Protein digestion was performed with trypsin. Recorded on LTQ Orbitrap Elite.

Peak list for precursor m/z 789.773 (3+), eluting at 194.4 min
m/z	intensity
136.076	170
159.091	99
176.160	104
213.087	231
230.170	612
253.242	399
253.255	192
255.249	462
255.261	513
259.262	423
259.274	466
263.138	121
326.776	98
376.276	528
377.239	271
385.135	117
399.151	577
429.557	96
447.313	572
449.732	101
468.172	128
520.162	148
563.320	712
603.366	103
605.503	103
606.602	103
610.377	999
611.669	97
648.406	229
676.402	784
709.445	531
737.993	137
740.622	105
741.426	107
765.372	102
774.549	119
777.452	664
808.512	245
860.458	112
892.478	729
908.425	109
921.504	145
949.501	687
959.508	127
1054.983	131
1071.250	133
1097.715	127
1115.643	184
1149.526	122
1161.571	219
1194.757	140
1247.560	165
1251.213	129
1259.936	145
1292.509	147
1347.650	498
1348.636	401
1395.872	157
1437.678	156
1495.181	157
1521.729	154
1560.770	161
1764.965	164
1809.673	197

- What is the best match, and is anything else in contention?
  [TMT6plex]-FWITN[Deamidated]GPDADVLVVYAK[TMT6plex] (confident)

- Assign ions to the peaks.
  m/z 136.08: imm Y
m/z 159.09: imm W
m/z 213.09: internal-PD
m/z 230.17: tag ion
m/z 263.14: internal-VY
m/z 376.28: y1
m/z 377.24: b1
m/z 385.14: internal-N[Deamidated]GPD
m/z 399.15: internal-PDAD
m/z 447.31: y2
m/z 563.32: b2
m/z 610.38: y3
m/z 648.41: a3
m/z 676.40: b3
m/z 709.45: y4
m/z 777.45: b4
m/z 808.51: y5
m/z 892.48: b5
m/z 921.50: a6
m/z 949.50: b6
m/z 1161.57: b8
m/z 1347.65: b10

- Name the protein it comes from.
  Isovaleryl-CoA dehydrogenase, mitochondrial (MGAL_10B069098, A0A8B6BRE1), residues 194 to 210.

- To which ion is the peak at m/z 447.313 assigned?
  Assignment for m/z 447.313: y2, i.e. the last 2 residues (AK), charge 1+.

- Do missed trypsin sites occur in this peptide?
  There are none.

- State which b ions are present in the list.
  b1, b2, b3, b4, b5, b6, b8 and b10.